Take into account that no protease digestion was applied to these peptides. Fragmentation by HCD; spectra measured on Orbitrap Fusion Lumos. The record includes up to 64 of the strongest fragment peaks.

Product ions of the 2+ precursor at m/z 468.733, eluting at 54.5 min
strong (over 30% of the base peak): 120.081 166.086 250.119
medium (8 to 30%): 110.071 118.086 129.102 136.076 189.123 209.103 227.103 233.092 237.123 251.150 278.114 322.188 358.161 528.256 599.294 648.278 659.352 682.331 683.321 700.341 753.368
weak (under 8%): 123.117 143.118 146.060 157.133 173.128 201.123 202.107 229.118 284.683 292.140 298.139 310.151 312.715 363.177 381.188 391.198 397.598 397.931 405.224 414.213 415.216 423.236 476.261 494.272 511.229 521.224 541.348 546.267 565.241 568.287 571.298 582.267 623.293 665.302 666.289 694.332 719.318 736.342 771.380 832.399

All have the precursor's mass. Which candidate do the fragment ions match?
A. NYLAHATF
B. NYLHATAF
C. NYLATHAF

B fits best. Ion types: b and y; matched: 7 for A, 10 for B and 8 for C.

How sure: confident
Peak labels:
166.086 y1
237.123 y2
546.267 y5
659.352 y6
278.114 b2
391.198 b3
528.256 b4
599.294 b5
700.341 b6
771.380 b7
511.229 b4-NH3
582.267 b5-NH3
682.331 b6-H2O
683.321 b6-NH3
753.368 b7-H2O
250.119 a2
571.298 a5
209.103 internal HA
251.150 internal LH
292.140 internal HAT-H2O
310.151 internal HAT
322.188 internal LHA
381.188 internal HATA
414.213 internal YLH
423.236 internal LHAT
110.071 imm H
120.081 imm F
136.076 imm Y